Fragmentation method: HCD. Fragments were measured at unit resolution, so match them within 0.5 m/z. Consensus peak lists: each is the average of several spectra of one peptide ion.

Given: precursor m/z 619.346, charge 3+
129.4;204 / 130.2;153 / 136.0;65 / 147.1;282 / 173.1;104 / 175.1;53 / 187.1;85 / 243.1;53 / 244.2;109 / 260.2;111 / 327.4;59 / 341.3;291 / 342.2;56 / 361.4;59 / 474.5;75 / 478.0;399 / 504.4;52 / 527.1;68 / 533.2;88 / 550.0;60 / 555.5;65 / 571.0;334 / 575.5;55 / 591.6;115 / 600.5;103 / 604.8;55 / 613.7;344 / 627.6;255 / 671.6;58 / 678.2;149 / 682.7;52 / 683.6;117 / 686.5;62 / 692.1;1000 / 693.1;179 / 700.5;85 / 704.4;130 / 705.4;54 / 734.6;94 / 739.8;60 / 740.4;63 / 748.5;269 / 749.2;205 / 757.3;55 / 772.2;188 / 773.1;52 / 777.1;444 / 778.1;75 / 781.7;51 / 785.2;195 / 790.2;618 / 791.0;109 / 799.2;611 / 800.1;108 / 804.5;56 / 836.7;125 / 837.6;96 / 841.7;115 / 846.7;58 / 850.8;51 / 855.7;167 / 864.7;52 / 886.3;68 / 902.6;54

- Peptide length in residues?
  Residues: 17.

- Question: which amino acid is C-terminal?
  The residue is lysine (K).

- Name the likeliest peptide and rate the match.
  - RGLAVRGEDGELELTIK (0.99)

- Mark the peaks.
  {"y1": 147.1, "y2": 260.2, "y3": 361.4, "y4": 474.5, "b9++": 478.0, "b15+++": 533.2, "b11++": 571.0, "precursor-H2O+++": 613.7, "b12++": 627.6, "b13++": 692.1, "b14++": 748.5, "b15-H2O++": 790.2, "b15++": 799.2, "b16++": 855.7, "y8": 902.6}

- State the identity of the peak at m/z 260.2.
  m/z 260.2 is y2: the last 2 residues (IK), charge 1+.

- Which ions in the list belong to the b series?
  b9, b11, b12, b13, b14, b15 and b16.

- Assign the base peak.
  That peak, m/z 692.1, is b13++: the first 13 residues (RGLAVRGEDGELE), charge 2+.

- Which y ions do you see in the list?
  y1, y2, y3, y4 and y8.